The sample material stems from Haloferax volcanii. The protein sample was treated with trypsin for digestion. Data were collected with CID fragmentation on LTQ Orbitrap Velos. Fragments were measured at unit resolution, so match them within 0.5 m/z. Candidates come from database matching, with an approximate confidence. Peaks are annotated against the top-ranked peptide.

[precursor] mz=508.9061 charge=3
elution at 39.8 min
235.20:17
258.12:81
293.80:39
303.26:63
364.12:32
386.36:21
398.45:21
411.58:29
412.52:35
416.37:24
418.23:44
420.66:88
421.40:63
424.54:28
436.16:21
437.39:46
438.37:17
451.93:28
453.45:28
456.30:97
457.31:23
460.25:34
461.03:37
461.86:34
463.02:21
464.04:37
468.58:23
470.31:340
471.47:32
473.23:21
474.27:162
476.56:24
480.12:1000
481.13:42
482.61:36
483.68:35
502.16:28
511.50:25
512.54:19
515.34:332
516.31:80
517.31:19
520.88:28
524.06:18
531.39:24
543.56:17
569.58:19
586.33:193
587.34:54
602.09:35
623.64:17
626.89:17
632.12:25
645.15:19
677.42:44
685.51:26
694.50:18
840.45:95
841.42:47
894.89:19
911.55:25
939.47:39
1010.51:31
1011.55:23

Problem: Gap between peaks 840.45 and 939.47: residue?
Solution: The two peaks differ by 99.02; this matches valine (V), residue mass 99.07.

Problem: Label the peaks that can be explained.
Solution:
303.26,y3 +GAR
418.23,y4 +D
515.34,y5 +P
258.12,y5++
586.33,y6 +A
685.51,y7 +V
235.20,b2 +PH
677.42,b6
840.45,b7 +Y
420.66,b7++
939.47,b8 +V
470.31,b8++
1010.51,b9 +A
516.31,y5 isotope
587.34,y6 isotope
841.42,b7 isotope
1011.55,b9 isotope

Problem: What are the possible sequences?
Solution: PHDPTEYVAPDGAR [0.99]

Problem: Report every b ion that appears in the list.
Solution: b2, b6, b7, b8 and b9.

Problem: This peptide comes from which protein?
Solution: Aldo/keto reductase (JK351_10530, A0A8T5CQN5), residues 232 to 245.

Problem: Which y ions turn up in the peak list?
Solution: y3, y4, y5, y6 and y7.

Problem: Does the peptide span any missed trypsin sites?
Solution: None present.